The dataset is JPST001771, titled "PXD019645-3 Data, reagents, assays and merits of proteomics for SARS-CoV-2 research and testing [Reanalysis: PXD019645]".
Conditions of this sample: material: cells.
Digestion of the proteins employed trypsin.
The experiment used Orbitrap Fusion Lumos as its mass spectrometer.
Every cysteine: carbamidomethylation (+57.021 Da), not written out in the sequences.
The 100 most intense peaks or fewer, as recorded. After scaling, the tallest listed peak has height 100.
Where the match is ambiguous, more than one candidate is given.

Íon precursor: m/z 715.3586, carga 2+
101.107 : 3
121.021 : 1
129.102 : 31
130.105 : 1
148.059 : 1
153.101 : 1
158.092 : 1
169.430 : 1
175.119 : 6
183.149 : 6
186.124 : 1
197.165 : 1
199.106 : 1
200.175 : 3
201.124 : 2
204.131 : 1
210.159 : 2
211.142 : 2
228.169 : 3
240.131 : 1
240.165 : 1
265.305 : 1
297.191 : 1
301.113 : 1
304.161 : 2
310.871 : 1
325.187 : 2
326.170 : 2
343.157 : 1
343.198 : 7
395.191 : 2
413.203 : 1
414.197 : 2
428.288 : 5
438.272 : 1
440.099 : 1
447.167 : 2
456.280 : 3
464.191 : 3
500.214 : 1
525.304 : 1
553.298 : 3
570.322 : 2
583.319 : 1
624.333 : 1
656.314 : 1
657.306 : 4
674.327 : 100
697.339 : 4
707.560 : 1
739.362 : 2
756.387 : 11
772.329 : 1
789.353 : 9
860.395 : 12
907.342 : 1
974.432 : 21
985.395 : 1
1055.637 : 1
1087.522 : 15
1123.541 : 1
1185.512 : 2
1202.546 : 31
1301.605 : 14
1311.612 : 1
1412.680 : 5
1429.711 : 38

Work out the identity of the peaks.
674.327 (y5+), 1429.711 (precursor+), 1202.546 (y10+), 974.432 (y8+), 1087.522 (y9+), 1301.605 (y11+), 860.395 (y7+), 756.387 (b7+), 789.353 (y6+), 343.198 (b3+), 175.119 (y1+), 428.288 (a4+), 657.306 (y5-NH3+), 553.298 (b5-NH3+), 456.280 (b4+), 101.107 (a1+), 464.191 (y3+), 200.175 (a2+), 228.169 (b2+), 210.159 (b2-H2O+), 325.187 (b3-H2O+), 211.142 (b2-NH3+), 326.170 (b3-NH3+), 447.167 (y3-NH3+), 570.322 (b5+), 304.161 (y2+), 739.362 (b7-NH3+), 1185.512 (y10-NH3+), 414.197 (internal-DLNA), 624.333 (b6-NH3+), 772.329 (y6-NH3+), 500.214 (internal-PLCE), 301.113 (internal-NAD), 656.314 (y5-H2O+), 438.272 (b4-H2O+), 158.092 (y1-NH3+)

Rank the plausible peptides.
KVDLNADPLCER
Conf.: secure

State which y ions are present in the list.
y1, y2, y3, y5, y6, y7, y8, y9, y10 and y11.

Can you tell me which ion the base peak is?
The identity of the m/z 674.327 peak is y5+: the last 5 residues (PLCER), charge 1+.